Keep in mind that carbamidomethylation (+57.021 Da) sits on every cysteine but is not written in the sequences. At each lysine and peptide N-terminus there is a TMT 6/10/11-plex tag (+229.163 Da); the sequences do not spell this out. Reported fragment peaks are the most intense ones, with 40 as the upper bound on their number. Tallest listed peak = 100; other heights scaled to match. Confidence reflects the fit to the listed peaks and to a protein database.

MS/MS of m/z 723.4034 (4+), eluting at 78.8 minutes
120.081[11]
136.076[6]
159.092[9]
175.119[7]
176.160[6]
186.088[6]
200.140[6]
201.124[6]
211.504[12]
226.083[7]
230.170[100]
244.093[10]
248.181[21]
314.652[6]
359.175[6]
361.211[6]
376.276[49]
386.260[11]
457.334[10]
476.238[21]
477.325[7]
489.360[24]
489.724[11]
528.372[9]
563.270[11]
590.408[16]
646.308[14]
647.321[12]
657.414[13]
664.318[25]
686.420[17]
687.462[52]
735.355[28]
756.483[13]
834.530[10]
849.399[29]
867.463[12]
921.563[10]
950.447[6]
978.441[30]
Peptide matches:
  MDSTANEVEAVKVHSFPTLK, firm, 99%
PTMs: only the fixed ones
Formula: C120[13C]12H215N28[15N]3O38S
Precursor mass error: -1.2 ppm
Explained intensity: 77%
Bonds covered: 14 of 19
Annotation: {"376.276": "y1", "489.360": "y2", "590.408": "y3", "687.462": "y4", "834.530": "y5", "921.563": "y6", "361.211": "b1", "476.238": "b2", "563.270": "b3", "664.318": "b4", "735.355": "b5", "849.399": "b6", "978.441": "b7", "867.463": "b12^2", "646.308": "b4-H2O", "950.447": "a7", "186.088": "internal AN", "226.083": "internal NE-H2O", "244.093": "internal NE", "457.334": "internal VK", "528.372": "internal AVK", "657.414": "internal EAVK", "120.081": "immonium F", "230.170": "intact tag"}

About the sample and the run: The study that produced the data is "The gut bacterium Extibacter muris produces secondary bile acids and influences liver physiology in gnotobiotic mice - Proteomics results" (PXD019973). The specimen is from Mus musculus. Experimental condition: material: liver. Proteins were digested with trypsin. Spectra were acquired on Q Exactive HF.